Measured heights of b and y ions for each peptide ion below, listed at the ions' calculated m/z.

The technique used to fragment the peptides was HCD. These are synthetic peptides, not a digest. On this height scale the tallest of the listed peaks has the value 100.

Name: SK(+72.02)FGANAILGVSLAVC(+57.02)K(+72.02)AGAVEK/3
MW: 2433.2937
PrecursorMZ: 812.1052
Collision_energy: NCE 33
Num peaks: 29
147.113 44 y1
276.155 40 y2
288.155 64 b2
339.166 7 b6²⁺
374.685 25 b7²⁺
375.224 34 y3
431.227 35 b8²⁺
435.224 26 b3
446.261 33 y4
487.769 32 b9²⁺
492.245 5 b4
503.282 87 y5
516.280 33 b10²⁺
563.282 10 b5
565.814 7 b11²⁺
574.320 77 y6
609.330 13 y11²⁺
677.325 22 b6
748.362 100 b7
774.436 52 y7
843.977 5 y16²⁺
861.446 68 b8
974.531 18 b9
1031.552 26 b10
1033.535 6 y9
1080.080 7 b21²⁺
1130.620 8 b11
1217.652 33 y11
1460.778 8 y14

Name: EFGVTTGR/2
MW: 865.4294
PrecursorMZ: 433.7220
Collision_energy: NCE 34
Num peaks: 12
175.119 12 y1
217.622 1 y4²⁺
232.140 8 y2
267.156 1 y5²⁺
277.118 2 b2
333.188 18 y3
334.140 2 b3
434.236 100 y4
533.304 10 y5
590.326 68 y6
635.304 1 b6
737.394 4 y7

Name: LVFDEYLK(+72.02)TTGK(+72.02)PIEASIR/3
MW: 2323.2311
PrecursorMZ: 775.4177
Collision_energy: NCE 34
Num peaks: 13
175.119 27 y1
213.160 14 b2
375.235 7 y3
393.229 6 y7²⁺
446.272 5 y4
575.315 13 y5
604.298 4 b5
688.399 8 y6
767.361 5 b6
785.452 100 y7
1042.589 17 y9
1143.637 11 y10
1244.684 7 y11

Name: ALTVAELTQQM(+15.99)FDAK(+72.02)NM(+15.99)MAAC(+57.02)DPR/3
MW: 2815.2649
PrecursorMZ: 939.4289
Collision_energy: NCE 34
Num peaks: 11
175.119 11 y1
185.128 12 b2
272.172 100 y2
286.176 16 b3
998.971 1 b17²⁺
1064.492 1 b18²⁺
1100.010 1 b19²⁺
1135.529 1 b20²⁺
1266.055 2 y21²⁺
1273.057 1 b22²⁺
1352.576 1 y11

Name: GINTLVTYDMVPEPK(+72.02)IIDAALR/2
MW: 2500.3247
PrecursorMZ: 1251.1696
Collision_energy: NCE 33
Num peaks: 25
171.113 3 b2
175.119 7 y1
285.156 5 b3
288.203 2 y2
359.240 2 y3
386.203 11 b4
430.277 36 y4
499.287 5 b5
545.304 4 y5
598.356 4 b6
658.388 4 y6
699.404 1 b7
771.472 3 y7
862.467 1 b8
971.588 1 y8
977.494 1 b9
1068.641 28 y9
1108.534 1 b10
1197.684 2 y10
1294.737 100 y11
1393.805 14 y12
1524.845 12 y13
1639.872 13 y14
1802.936 6 y15
1903.983 10 y16

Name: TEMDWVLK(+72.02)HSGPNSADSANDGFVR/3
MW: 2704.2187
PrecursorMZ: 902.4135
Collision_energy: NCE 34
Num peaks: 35
175.119 24 y1
231.098 100 b2
274.187 5 y2
297.156 2 y5²⁺
362.138 7 b3
421.256 1 y3
433.212 3 y8²⁺
477.165 16 b4
478.277 80 y4
593.304 8 y5
663.244 8 b5
675.308 2 y13²⁺
703.818 2 y14²⁺
707.347 18 y6
762.313 2 b6
778.384 17 y7
815.864 29 y16²⁺
865.416 62 y8
915.922 15 y17²⁺
972.464 14 y18²⁺
980.443 47 y9
1021.998 11 y19²⁺
1051.480 25 y10
1115.038 10 y20²⁺
1138.512 24 y11
1172.551 7 y21²⁺
1212.572 3 b9
1238.072 8 y22²⁺
1252.555 9 y12
1349.608 21 y13
1356.625 3 b11
1406.630 34 y14
1493.661 42 y15
1630.720 16 y16
1830.837 3 y17

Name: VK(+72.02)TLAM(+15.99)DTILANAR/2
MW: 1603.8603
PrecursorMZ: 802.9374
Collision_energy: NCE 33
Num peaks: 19
175.119 38 y1
246.156 17 y2
300.192 100 b2
360.199 20 y3
401.239 76 b3
431.236 41 y4
514.324 5 b4
544.320 43 y5
585.361 4 b5
657.404 22 y6
758.452 62 y7
847.423 5 b7
873.479 60 y8
948.471 11 b8
1020.514 45 y9
1061.555 2 b9
1091.551 81 y10
1204.635 44 y11
1305.683 97 y12

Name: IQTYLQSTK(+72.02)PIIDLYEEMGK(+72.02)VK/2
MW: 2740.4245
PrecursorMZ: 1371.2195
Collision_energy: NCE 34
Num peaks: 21
147.113 20 y1
242.150 76 b2
343.198 43 b3
446.297 10 y3
503.319 31 y4
506.261 34 b4
619.345 18 b5
634.359 31 y5
747.404 11 b6
763.402 29 y6
892.444 27 y7
1055.508 23 y8
1118.593 10 y18²⁺
1148.574 11 b19²⁺
1168.592 36 y9
1283.619 35 y10
1396.703 22 y11
1606.840 100 y13
1806.956 21 y14
1908.003 9 y15
1995.036 9 y16